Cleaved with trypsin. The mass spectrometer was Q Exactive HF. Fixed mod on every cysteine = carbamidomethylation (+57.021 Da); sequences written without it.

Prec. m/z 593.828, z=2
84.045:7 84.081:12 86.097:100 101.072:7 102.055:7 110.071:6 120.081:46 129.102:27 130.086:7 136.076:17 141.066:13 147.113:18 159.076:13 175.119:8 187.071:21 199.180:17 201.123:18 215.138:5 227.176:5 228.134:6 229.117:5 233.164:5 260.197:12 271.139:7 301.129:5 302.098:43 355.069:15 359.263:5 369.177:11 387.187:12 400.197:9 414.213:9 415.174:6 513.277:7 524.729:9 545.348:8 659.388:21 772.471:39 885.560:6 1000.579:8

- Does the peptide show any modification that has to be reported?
  No, none.

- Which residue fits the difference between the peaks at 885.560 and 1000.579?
  The residue matching the gap of 115.019 is aspartate (D), residue mass 115.027.

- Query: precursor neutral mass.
  Neutral mass: 1185.641 Da; formula: (m/z − 1.00728) × 2.

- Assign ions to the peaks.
  147.113 (y(1)); 260.197 (y(2)); 359.263 (y(3)); 545.348 (y(4)); 659.388 (y(5)); 772.471 (y(6)); 885.560 (y(7)); 1000.579 (y(8)); 187.071 (b(2)); 302.098 (b(3)); 129.102 (y(1)-H2O); 130.086 (y(1)-NH3); 159.076 (a(2)); 199.180 (II-CO internal); 201.123 (DI-CO internal); 227.176 (II internal); 228.134 (IN internal); 229.117 (DI internal); 301.129 (NW internal); 400.197 (NWV internal); 414.213 (INW internal); 513.277 (INWV internal); 84.081 (K-NH3 immonium); 86.097 (L/I immonium)

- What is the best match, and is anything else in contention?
  ADDIINWVLK
How sure: high

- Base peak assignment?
  m/z 86.097 corresponds to L/I immonium, i.e. the immonium ion of leucine or isoleucine.